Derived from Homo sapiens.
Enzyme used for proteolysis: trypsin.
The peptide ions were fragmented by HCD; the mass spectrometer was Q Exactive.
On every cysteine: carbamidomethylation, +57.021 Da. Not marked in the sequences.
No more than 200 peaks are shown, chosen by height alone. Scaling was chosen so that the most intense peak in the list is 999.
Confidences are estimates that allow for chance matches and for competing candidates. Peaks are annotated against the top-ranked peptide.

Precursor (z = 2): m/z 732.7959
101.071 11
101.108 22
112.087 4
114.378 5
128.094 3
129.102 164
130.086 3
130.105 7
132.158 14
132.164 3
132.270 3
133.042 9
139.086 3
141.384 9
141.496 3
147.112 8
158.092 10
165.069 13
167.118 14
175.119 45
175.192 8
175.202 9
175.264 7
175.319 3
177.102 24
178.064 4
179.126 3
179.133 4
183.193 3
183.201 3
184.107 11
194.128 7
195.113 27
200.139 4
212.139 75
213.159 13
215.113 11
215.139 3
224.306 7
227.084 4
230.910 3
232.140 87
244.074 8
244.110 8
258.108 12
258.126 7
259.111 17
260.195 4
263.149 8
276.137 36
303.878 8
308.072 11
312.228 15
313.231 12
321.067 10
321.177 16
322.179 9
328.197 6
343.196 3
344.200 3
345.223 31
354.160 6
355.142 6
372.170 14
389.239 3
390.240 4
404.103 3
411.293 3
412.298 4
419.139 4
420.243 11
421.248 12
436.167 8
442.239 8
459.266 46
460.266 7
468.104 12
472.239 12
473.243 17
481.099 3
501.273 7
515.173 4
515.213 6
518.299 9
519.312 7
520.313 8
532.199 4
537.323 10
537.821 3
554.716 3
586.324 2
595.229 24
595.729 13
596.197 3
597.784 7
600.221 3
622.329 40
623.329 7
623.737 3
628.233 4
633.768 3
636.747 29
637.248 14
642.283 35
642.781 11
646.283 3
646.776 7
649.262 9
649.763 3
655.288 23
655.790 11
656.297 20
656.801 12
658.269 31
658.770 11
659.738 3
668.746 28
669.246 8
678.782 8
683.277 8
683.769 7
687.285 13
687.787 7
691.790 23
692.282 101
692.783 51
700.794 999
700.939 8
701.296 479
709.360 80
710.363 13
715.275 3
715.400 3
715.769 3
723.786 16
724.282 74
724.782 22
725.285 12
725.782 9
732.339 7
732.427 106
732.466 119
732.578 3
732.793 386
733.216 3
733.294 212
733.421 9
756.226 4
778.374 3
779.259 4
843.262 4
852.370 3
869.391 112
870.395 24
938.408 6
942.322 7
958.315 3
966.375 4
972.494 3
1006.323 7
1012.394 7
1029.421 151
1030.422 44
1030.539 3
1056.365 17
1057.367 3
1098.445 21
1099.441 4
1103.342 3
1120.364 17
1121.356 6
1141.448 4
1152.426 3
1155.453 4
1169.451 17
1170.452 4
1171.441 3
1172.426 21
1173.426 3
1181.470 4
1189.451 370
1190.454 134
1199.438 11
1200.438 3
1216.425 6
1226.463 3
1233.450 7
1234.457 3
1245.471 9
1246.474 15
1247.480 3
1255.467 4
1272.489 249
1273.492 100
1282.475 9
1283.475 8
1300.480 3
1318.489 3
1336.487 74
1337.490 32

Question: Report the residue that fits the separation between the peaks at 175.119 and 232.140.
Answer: Between the peaks lies a gap of 57.021, matching glycine (G), for which the residue mass is 57.021.

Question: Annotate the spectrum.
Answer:
ion	m/z
y1	175.119
y2	232.140
y3	345.223
y4	459.266
y5	622.329
y6	709.360
y7	869.391
y8	1029.421
y8 2+	515.213
y9	1189.451
y9 2+	595.229
y10	1336.487
y10 2+	668.746
b2	276.137
b3	436.167
b4	596.197
b5	756.226
b6	843.262
b7	1006.323
b8	1120.364
b9	1233.450
y1-NH3	158.092
y2-NH3	215.113
y3-NH3	328.197
y4-NH3	442.239
y7-NH3	852.370
y8-NH3	1012.394
y9-H2O	1171.441
y9-NH3	1172.426
y10-CH4SO	1272.489
y10-CH4SO 2+	636.747
y10-H2O 2+	659.738
b2-CH4SO	212.139
b2-H2O	258.126
b2-NH3	259.111
b3-CH4SO	372.170
b3-NH3	419.139
b4-CH4SO	532.199
b6-CH4SO	779.259
b7-CH4SO	942.322
b8-CH4SO	1056.365
b8-NH3	1103.342
b9-CH4SO	1169.451
b9-NH3	1216.425
b10-CH4SO	1226.463
a1	101.108
precursor-CH4SO 2+	700.794
precursor-H2O 2+	723.786
precursor-NH3 2+	724.282
precursor 2+	732.793
int. M[Oxidation]CC	468.104
int. CCC	481.099
immonium R-NH3	112.087
immonium C(cam)	133.042
y4 13C	460.266
y9 2+ 13C	595.729
y5 13C	623.329
y10-CH4SO 2+ 13C	637.248
y10 2+ 13C	669.246
precursor-CH4SO 2+ 13C	701.296
y6 13C	710.363
precursor-NH3 2+ 13C	724.782
precursor-NH3 2+ 13C2	725.285
precursor-NH3 2+ 13C3	725.782
precursor 2+ 13C	733.294
y7 13C	870.395
y8 13C	1030.422
b8-CH4SO 13C	1057.367
b9-CH4SO 13C	1170.452
y9-NH3 13C	1173.426
y9 13C	1190.454
b9 13C	1234.457
y10-CH4SO 13C	1273.492
y10 13C	1337.490

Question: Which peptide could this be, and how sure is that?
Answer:
1. KM[Oxidation]CCCSYNIGR: 0.99

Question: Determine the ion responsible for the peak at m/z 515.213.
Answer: What appears at m/z 515.213 is y8 2+, namely the last 8 residues (CCSYNIGR), charge 2+.

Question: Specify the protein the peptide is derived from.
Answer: Fibrillin-1 (FBN1, P35555), residues 1717 to 1727.

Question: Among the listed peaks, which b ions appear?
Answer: b2, b3, b4, b5, b6, b7, b8 and b9.

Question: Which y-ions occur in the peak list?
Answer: y1, y2, y3, y4, y5, y6, y7, y8, y9 and y10.